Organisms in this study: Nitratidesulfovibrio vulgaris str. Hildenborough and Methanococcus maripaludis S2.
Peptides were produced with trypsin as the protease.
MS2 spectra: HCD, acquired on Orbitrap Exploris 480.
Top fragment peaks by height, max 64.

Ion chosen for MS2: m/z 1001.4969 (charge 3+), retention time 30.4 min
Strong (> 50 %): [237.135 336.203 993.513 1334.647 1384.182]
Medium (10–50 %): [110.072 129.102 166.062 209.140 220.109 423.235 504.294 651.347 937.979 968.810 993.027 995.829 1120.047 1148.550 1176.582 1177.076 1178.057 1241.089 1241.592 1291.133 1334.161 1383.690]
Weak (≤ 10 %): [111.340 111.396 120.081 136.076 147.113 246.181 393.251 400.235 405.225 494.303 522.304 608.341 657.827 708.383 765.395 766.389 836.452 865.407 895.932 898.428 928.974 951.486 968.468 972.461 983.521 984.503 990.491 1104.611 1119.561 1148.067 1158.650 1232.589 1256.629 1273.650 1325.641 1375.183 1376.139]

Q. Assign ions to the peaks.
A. 147.113 [y1 +K]; 246.181 [y2 +V]; 393.251 [y3 +F]; 494.303 [y4 +T]; 608.341 [y5 +N]; 836.452 [y7 +EV]; 951.486 [y8 +D]; 898.428 [y16(2+)]; 1119.561 [y20(2+)]; 1148.067 [y21(2+) +G]; 1176.582 [y22(2+) +G]; 1241.089 [y23(2+) +E]; 1334.161 [y25(2+) +SV]; 1383.690 [y26(2+) +V]; 968.468 [y27(3+) +H]; 237.135 [b2 +VH]; 336.203 [b3 +V]; 423.235 [b4 +S]; 522.304 [b5 +V]; 651.347 [b6 +E]; 765.395 [b8 +GG]; 1148.550 [b22(2+)]; 129.102 [y1-H2O]; 1232.589 [y23-NH3(2+)]; 1325.641 [y25-NH3(2+)]; 1375.183 [y26-NH3(2+)]; 405.225 [b4-H2O]; 504.294 [b5-H2O]; 209.140 [a2]; 995.829 [p-NH3(3+)]; 110.072 [imm H]; 120.081 [imm F]; 1177.076 [y22(2+) isotope]; 1241.592 [y23(2+) isotope]

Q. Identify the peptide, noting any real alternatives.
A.
#1 VHVSVEGGPMTLGRFPNGTDDEVNTFVK (99%)